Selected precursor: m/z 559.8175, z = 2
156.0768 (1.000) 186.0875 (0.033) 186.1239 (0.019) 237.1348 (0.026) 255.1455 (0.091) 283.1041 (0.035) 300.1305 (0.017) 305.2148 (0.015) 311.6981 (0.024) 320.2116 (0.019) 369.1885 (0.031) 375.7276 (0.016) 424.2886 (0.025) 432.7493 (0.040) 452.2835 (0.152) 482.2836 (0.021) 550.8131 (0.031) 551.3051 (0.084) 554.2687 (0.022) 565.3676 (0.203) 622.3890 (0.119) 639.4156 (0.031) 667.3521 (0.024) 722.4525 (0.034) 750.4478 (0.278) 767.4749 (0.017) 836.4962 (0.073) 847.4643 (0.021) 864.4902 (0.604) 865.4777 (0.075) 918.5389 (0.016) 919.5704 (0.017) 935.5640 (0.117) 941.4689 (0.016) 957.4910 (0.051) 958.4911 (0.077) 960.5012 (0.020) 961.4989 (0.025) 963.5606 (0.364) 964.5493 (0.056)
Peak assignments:
156.0768 y1 +H
255.1455 y2 +V
369.1885 y3 +N
554.2687 y5 +GQ
667.3521 y6 +L
452.2835 b1 +(+304.21)-F
565.3676 b2 +L
622.3890 b3 +G
750.4478 b4 +Q
864.4902 b5 +N
963.5606 b6 +V
237.1348 y2-H2O
847.4643 b5-NH3
424.2886 a1
722.4525 a4
836.4962 a5
935.5640 a6
550.8131 prec-H2O^2+
551.3051 prec-NH3^2+
186.0875 GQ internal
300.1305 GQN internal
305.2148 cleaved tag
Best hit: (+304.21)-FLGQNVH 0.99
Chemical formula: C45[13C]7H80N12[15N]2O13; Calculated monoisotopic mass: 1117.6205 Da; Matched intensity: 85%; Backbone bonds with an ion: 6 of 6; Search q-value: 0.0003; From protein: Inositol polyphosphate-4-phosphatase type I A (Inpp4a, Q9EPW0); Location: 823-829; Species: Mus musculus; Measured neutral mass: 1117.620 Da; Order not fixed by the main ion series: none

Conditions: Source organism: Mus musculus. Conditions of this sample: extract: streptavidin-enriched biotinylated proteins; fraction: fraction 7. enzyme=trypsin. Fragmentation type: HCD.